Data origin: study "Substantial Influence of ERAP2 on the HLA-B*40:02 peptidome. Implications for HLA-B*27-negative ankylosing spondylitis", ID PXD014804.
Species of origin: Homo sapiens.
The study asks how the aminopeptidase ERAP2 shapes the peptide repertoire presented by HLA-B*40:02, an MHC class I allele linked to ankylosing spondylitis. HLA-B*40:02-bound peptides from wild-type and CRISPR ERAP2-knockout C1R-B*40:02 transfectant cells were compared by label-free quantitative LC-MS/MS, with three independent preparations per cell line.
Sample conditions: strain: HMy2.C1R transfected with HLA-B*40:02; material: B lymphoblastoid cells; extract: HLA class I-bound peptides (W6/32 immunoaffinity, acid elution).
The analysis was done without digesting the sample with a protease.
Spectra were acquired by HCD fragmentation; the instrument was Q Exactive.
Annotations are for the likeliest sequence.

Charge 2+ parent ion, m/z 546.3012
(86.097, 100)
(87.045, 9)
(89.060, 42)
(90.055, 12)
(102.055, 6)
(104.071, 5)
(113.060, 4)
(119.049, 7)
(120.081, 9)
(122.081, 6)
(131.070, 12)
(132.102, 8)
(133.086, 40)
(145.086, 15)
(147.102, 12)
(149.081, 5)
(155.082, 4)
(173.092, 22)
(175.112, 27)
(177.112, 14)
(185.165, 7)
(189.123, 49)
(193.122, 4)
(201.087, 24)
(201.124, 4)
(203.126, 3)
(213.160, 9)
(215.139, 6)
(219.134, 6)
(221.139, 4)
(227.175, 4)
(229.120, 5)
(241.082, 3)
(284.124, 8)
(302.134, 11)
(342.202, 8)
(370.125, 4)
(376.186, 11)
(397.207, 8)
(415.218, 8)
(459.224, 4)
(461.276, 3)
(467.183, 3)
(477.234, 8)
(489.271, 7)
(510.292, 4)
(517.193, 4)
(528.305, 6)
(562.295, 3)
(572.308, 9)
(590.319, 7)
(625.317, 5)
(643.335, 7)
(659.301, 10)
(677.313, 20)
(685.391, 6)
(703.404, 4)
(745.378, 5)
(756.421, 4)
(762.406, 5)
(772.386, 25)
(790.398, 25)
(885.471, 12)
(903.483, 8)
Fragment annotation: {"86.097": "immonium L/I", "90.055": "y1", "102.055": "immonium E", "120.081": "immonium F", "173.092": "a2", "185.165": "int(LV-CO)", "189.123": "y2", "201.087": "b2", "201.124": "int(DI-CO)", "213.160": "int(LV)", "215.139": "int(TL)", "227.175": "int(IL)", "229.120": "int(DI)", "284.124": "b3-H2O", "302.134": "b3", "342.202": "int(DIL)", "376.186": "int(LFD)", "397.207": "b4-H2O", "415.218": "b4", "477.234": "int(TLFD)", "489.271": "int(LFDI)", "659.301": "b6-H2O", "677.313": "b6", "762.406": "a7", "772.386": "b7-H2O", "790.398": "b7", "885.471": "b8-H2O", "903.483": "b8"}
Best hit: AETLFDILVA
Match probability: 0.99
Modified residues: none | Elemental formula: C51H82N10O16 | Error: -2.9 ppm | Explained intensity: 58% | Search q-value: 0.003 | Species: Homo sapiens | Order not shown by the fragments: A1-E2, F5-D6